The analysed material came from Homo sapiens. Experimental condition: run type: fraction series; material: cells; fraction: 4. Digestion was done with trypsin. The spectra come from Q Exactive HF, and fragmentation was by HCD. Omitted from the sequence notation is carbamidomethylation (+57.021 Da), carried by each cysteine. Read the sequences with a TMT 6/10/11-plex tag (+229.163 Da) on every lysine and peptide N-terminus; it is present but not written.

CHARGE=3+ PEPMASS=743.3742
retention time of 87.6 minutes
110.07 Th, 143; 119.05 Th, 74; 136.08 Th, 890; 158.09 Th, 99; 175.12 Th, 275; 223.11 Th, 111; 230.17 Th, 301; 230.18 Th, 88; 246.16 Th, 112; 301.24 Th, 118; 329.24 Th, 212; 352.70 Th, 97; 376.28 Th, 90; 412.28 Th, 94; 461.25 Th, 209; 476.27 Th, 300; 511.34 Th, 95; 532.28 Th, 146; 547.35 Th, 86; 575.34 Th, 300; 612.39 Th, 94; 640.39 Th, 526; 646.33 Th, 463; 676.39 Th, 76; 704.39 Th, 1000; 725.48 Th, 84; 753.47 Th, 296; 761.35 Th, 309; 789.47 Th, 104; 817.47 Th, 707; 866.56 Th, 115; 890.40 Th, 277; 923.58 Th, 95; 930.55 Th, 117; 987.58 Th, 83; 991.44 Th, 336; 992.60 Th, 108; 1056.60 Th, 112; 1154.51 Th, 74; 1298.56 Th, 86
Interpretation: VM[Oxidation]VELLGSYTEDNASQAR
Posterior probability: 0.99
Formula: C91[13C]4H155N24[15N]O34S; Monoisotopic mass: 2227.0994 Da; Intensity explained: 90%; Bond coverage: 16 of 17; Organism: Homo sapiens; Neutral mass: 2227.101 Da; Order not fixed by the main ion series: S15-Q16
Assigned peaks:
immonium Y: 136.08
y(1)-NH3: 158.09
y(1): 175.12
whole tag: 230.17
y(2): 246.16
a(1): 301.24
b(1): 329.24
b(2)-CH4SO: 412.28
y(4): 461.25
b(2): 476.27
b(3)-CH4SO: 511.34
y(5): 532.28
a(3): 547.35
b(3): 575.34
b(4)-CH4SO: 640.39
y(6): 646.33
a(4): 676.39
b(4): 704.39
b(5)-CH4SO: 753.47
y(7): 761.35
a(5): 789.47
b(5): 817.47
b(6)-CH4SO: 866.56
y(8): 890.40
b(7)-CH4SO: 923.58
b(6): 930.55
b(7): 987.58
y(9): 991.44
b(8)-H2O: 1056.60
y(10): 1154.51
y(12): 1298.56